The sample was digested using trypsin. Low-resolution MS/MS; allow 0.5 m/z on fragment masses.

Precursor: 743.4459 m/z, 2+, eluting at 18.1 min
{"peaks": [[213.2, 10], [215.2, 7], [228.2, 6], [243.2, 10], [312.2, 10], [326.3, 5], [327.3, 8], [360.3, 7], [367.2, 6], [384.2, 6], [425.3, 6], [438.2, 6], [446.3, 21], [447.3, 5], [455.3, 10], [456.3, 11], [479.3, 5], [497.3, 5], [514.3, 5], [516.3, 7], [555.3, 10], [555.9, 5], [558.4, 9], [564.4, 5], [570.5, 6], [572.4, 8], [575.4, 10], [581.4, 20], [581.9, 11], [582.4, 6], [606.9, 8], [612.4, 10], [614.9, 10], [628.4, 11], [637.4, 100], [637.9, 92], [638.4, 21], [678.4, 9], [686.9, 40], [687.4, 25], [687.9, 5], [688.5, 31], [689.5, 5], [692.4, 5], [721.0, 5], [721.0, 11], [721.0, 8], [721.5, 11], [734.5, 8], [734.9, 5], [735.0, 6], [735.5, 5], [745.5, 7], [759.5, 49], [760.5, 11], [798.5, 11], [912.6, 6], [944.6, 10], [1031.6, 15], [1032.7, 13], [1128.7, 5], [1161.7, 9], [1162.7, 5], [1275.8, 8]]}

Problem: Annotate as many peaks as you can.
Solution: 446.3 -> y4 | 575.4 -> y5 | 688.5 -> y6 | 759.5 -> y7 | 944.6 -> y8 | 1031.6 -> y9 | 516.3 -> y9^2 | 637.4 -> y11^2 | 686.9 -> y12^2 | 213.2 -> b2 | 326.3 -> b3 | 455.3 -> b4 | 798.5 -> b7 | 456.3 -> b8^2 | 564.4 -> b10^2 | 228.2 -> y2-H2O | 558.4 -> y5-NH3 | 628.4 -> y11-H2O^2 | 514.3 -> a5 | 734.5 -> precursor-H2O^2 | 447.3 -> y4 isotope | 689.5 -> y6 isotope | 760.5 -> y7 isotope

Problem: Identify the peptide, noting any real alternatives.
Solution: IVLESK[+57.0215]AIESLVK
Match confidence: highly likely, 90%